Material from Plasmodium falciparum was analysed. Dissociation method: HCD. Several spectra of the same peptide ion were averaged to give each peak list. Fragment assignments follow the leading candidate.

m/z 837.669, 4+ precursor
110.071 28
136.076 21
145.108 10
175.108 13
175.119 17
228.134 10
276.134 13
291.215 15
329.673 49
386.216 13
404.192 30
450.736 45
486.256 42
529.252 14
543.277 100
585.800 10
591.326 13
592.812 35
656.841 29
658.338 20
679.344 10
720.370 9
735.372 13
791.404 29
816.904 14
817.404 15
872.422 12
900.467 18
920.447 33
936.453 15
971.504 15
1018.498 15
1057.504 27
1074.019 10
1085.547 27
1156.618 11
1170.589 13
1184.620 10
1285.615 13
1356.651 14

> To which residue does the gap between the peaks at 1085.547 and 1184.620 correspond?
The gap is 99.073, which matches valine (V), residue mass 99.068.

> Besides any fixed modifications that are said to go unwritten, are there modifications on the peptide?
Yes. Modification entry: an iTRAQ 4-plex tag on the N-terminus and oxidation on W24.

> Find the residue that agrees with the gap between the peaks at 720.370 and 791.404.
Peak-to-peak difference 71.034; matches alanine (A), residue mass 71.037.

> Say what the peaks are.
y1 +R 175.12
y4 +TW(ox)I 591.33
y5 +E 720.37
y6 +A 791.40
y7 +E 920.45
y8 +H 1057.50
y8 2+ 529.25
y9 +L 1170.59
y9 2+ 585.80
y10 +D 1285.62
y11 +A 1356.65
y12 2+ +L 735.37
y13 2+ +Y 816.90
y16 2+ +FQQ 1018.50
b4 658.34
b4 2+ 329.67
b5 2+ +L 386.22
b6 +E 900.47
b6 2+ 450.74
b7 +A 971.50
b7 2+ 486.26
b8 +N 1085.55
b8 2+ 543.28
b9 +V 1184.62
b9 2+ 592.81
b10 2+ +Q 656.84
y14-NH3 2+ 872.42
y15-NH3 2+ 936.45
y17-NH3 2+ 1074.02
a9 1156.62
internal-VQ 228.13
internal-QF 276.13
internal-QFQ 404.19
immonium H 110.07
immonium Y 136.08
whole tag 145.11
y13 2+ isotope 817.40

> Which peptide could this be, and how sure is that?
(itraq4)-RQNDLEANVQFQQYLADLHEAETW(ox)IR
Confidence: 0.99

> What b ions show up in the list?
b4, b5, b6, b7, b8, b9 and b10.

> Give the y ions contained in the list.
y1, y4, y5, y6, y7, y8, y9, y10, y11, y12, y13 and y16.

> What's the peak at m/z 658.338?
The peak at m/z 658.338 is b4: the first 4 residues (RQND), charge 1+.